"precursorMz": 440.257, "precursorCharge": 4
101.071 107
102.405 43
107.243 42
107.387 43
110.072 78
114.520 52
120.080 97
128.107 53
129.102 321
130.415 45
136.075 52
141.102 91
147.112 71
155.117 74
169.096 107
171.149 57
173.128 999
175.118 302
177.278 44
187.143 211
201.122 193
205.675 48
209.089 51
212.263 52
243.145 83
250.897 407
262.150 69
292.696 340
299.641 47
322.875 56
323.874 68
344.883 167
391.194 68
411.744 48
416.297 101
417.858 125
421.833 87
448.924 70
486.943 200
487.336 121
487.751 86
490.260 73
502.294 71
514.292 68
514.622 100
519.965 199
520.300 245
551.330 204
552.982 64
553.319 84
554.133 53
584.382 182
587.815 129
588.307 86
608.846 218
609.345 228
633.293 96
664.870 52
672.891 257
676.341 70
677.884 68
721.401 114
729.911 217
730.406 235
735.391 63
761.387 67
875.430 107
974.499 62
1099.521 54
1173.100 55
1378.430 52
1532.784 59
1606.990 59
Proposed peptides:
#1 TVVNKDVFRDPALKR (0.99)
Modified residues: none | Chemical formula: C78H132N24O22 | Share of listed intensity explained: 56% | Backbone bonds with an ion: 10 of 14 | Species: Homo sapiens
Assignments: 175.118 [y1]; 416.297 [y3]; 487.336 [y4]; 584.382 [y5]; 292.696 [y5++]; 551.330 [y9++]; 608.846 [y10++]; 672.891 [y11++]; 448.924 [y11+++]; 729.911 [y12++]; 486.943 [y12+++]; 519.965 [y13+++]; 552.982 [y14+++]; 201.122 [b2]; 587.815 [b10++]; 721.401 [y12-NH3++]; 173.128 [a2]; 141.102 [internal PA-CO]; 169.096 [internal PA]; 243.145 [internal NK]; 120.080 [immonium F]; 520.300 [y13+++ 13C]; 553.319 [y14+++ 13C]; 609.345 [y10++ 13C]; 730.406 [y12++ 13C]

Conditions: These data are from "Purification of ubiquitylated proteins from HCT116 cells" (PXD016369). Organism(s): Homo sapiens. Urea lysis with bortezomib; ubiquitylated proteins captured with biotinylated TR-TUBE and streptavidin beads, trypsin digestion, K-ε-GG antibody enrichment of di-Gly peptides, SDB/GC desalting; label-free LC-MS/MS on Q Exactive. Conditions of this sample: strain: HCT116; material: cells; health: colon carcinoma; treatment: untreated; dose: 0 M; time: 0 min; extract: di-Gly peptide enrichment of TUBE-captured ubiquitylated proteins. The digestion used trypsin. Instrument | Q Exactive.